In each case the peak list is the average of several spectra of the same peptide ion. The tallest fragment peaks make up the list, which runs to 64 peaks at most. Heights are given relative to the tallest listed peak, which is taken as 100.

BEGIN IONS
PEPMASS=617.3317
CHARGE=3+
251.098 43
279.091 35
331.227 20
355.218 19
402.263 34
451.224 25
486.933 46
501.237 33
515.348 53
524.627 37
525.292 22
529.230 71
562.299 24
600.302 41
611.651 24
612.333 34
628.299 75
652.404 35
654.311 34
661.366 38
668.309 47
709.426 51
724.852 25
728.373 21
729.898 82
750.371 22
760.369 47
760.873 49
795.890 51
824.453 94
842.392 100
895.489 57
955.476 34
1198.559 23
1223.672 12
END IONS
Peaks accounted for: 251.10 a2; 279.09 b2; 331.23 y3; 355.22 y7^2+; 402.26 y4; 451.22 internal HVVD; 486.93 y14^3+; 501.24 a4; 515.35 y5; 524.63 y15^3+; 529.23 b4; 562.30 y11^2+; 600.30 a5; 611.65 prec-NH3^3+; 628.30 b5; 652.40 y6; 661.37 y13^2+; 668.31 b12^2+; 709.43 y7; 724.85 b13^2+; 729.90 y14^2+; 760.37 b14^2+; 760.87 b14^2+ M+1; 795.89 b15^2+; 824.45 y8; 842.39 b7; 895.49 y9; 955.48 b8; 1198.56 b11
Sequence: DYIHVVDLADGHIAALK
Certainty: 0.99
Mods: none
Molecular formula: C84H132N22O25
Share of listed intensity explained: 90%
Residues whose order the peaks leave open: D1-Y2, L16-K17

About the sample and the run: The sample comes from Zea mays. Fragmentation was carried out by CID.